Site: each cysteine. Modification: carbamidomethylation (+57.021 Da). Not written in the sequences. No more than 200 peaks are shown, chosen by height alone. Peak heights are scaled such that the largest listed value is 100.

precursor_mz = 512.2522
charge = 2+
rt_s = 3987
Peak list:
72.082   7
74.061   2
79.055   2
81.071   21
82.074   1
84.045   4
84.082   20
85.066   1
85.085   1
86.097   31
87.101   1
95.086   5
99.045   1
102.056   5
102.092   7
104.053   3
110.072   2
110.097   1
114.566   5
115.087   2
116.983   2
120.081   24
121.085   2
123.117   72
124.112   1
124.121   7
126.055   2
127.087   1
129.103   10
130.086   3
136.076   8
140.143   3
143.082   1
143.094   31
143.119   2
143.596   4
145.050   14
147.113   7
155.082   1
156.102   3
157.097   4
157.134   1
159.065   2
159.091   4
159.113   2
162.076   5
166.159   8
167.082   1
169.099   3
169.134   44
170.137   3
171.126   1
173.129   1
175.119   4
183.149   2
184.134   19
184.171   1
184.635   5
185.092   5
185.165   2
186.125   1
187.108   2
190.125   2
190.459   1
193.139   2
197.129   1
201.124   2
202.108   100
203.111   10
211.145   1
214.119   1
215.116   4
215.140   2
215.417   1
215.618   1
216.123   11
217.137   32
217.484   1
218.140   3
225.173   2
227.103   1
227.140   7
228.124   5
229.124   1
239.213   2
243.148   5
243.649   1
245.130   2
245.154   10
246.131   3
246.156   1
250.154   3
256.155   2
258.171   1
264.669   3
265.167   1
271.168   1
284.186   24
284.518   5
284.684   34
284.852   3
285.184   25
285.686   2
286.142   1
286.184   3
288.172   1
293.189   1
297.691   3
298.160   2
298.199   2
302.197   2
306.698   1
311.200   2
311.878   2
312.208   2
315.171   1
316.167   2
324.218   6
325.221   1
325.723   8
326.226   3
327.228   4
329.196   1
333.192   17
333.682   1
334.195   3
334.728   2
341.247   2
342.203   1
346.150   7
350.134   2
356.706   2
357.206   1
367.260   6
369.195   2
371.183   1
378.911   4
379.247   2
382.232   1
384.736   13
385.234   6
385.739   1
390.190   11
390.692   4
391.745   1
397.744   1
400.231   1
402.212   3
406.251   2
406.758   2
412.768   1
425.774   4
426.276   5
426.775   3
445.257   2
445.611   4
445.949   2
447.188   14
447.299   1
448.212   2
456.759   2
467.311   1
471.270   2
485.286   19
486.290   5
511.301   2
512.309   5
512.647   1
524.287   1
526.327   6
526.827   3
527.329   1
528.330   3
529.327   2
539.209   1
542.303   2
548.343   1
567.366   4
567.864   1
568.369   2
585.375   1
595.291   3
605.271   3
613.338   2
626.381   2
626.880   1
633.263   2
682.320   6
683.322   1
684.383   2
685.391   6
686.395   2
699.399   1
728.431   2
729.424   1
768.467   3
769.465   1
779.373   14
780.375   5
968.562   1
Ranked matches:
#1 LMPSFDWK - 0.99
Precursor error: +0.3 ppm
Matched intensity: 21%
Bond coverage: 5 of 7
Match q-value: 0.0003
Organism: Ectocarpus siliculosus
Residues whose order the peaks leave open: L1-M2, F5-D6
Annotation: y_1 +K (147.113); y_2 +W (333.192); y_4 +FD (595.291); y_5 +S (682.320); y_6 +P (779.373); y_6 2+ (390.190); b_2 +LM (245.130); y_1-H2O (129.103); y_1-NH3 (130.086); y_2-NH3 (316.167); a_2 (217.137); int. SFD (350.134); int. PSFD (447.188); int. PSFDW (633.263); immonium K-NH3 (84.082); immonium L/I (86.097); immonium M (104.053); immonium F (120.081); immonium W (159.091); immonium K-NH3 13C (85.085); immonium L/I 13C (87.101); immonium F 13C (121.085); a_2 13C (218.140); y_2 13C (334.195); y_6 2+ 13C (390.692); y_5 13C (683.322); y_6 13C (780.375)

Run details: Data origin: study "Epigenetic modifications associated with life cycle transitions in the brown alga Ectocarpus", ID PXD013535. The sample was sourced from Ectocarpus siliculosus. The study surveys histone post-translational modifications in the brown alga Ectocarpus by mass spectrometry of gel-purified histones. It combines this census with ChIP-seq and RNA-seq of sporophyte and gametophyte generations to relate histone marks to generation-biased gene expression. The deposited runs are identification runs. Sample details: strain: Ec32; material: histones from isolated nuclei; extract: acid-extracted histones, SDS-PAGE gel band, protease digest. Digestion: trypsin. Note that the data were acquired on Q Exactive HF-X with HCD fragmentation.